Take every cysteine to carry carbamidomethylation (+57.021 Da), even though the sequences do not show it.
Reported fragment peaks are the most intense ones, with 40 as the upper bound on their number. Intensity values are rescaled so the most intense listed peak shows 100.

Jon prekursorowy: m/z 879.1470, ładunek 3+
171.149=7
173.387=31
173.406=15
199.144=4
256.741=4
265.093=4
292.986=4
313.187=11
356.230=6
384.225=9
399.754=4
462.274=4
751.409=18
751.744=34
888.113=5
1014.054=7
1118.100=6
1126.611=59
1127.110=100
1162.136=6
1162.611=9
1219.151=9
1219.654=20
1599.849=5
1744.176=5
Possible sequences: {"VVNAPQSNIISAAEHTMALLLSLSR": "high, 90%"}
Modifications: none; Calculated mass: 2634.4163 Da; Bonds covered: 6 of 24; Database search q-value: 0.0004; Source protein: D-3-phosphoglycerate dehydrogenase (serA, A0A0D8FW32); Cleavage: one end was not made by the enzyme; Order not fixed by the main ion series: P5-Q6, S7-I10, S11-L21, S22-R25
Identified fragments: 171.149 = a2, 199.144 = b2, 313.187 = b3, 356.230 = a4, 384.225 = b4, 462.274 = y4, 1014.054 = y19 2+, 1118.100 = y21-NH3 2+, 1126.611 = y21 2+, 1127.110 = y21 2+ isotope, 1162.136 = y22 2+, 1219.151 = y23 2+, 1219.654 = y23 2+ isotope, 1599.849 = y15

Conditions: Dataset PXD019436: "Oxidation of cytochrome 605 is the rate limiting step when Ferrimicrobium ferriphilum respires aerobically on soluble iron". The specimen is from Ferrimicrobium acidiphilum DSM 19497. Sample conditions: run type: fraction series; strain: DSM 19497; material: cells; fraction: basic reverse phase fraction 10. Peptides were generated by digestion with trypsin. Instrument and fragmentation method: Orbitrap Fusion, HCD.